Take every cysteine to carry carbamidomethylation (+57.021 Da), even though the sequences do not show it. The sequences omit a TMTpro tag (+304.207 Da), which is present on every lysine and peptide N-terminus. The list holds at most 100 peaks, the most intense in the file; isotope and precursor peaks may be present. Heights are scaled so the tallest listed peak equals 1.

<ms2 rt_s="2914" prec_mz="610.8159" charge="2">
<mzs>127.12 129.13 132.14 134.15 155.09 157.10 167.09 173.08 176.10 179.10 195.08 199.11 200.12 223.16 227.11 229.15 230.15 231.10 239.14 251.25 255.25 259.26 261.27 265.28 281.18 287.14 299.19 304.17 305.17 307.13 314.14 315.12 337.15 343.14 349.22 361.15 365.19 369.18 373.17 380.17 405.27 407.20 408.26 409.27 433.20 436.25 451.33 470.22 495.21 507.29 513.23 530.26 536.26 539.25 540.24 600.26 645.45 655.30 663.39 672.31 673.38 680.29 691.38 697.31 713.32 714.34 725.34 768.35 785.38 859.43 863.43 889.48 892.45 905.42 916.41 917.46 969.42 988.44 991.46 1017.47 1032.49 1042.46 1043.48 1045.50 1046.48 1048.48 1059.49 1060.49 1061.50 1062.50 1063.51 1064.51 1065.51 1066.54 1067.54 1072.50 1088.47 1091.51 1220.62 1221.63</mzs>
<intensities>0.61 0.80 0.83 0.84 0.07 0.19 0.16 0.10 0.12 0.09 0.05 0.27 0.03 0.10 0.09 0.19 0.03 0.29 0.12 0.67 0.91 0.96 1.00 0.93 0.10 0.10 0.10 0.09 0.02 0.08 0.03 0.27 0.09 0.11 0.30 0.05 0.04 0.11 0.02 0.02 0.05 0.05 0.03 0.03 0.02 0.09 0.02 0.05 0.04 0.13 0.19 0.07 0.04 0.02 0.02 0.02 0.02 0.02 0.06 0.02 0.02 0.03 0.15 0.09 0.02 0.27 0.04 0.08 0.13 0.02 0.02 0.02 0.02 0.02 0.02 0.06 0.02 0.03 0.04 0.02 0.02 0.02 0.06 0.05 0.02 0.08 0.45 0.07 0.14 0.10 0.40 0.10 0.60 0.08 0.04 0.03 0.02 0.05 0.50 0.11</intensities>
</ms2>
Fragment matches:
| m/z | ion |
|---|---|
| 433.20 | y(3)+ +EER |
| 530.26 | y(4)+ +P |
| 714.34 | y(6)+ +PS |
| 785.38 | y(7)+ +A |
| 436.25 | b(1)+ +M |
| 507.29 | b(2)+ +A |
| 691.38 | b(4)+ +PS |
| 287.14 | y(2)-NH3+ |
| 513.23 | y(4)-NH3+ |
| 600.26 | y(5)-NH3+ |
| 697.31 | y(6)-NH3+ |
| 768.35 | y(7)-NH3+ |
| 408.26 | a(1)+ |
| 1220.62 | p+ |
| 127.12 | reporter |
| 129.13 | reporter |
| 132.14 | reporter |
| 134.15 | reporter |
| 1221.63 | p+ 13C |
Plausible peptides:
1) MAPSPEER (fairly confident)
Mods: only the fixed ones
Formula: C45[13C]7H86N12[15N]2O17S
Monoisotopic mass: 1219.6192 Da
Share of listed intensity explained: 32%
Bonds covered: 4 of 7
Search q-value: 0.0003

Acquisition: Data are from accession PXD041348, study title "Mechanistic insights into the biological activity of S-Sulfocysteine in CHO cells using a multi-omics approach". The sample analysed here came from Cricetulus griseus. Conditions of this sample: run type: fraction series; strain: CHO-K1 GS; material: cells; extract: tryptic peptides, high pH reversed-phase fraction; fraction: fraction 1. Proteolysis was carried out with trypsin. Instrument = timsTOF Pro.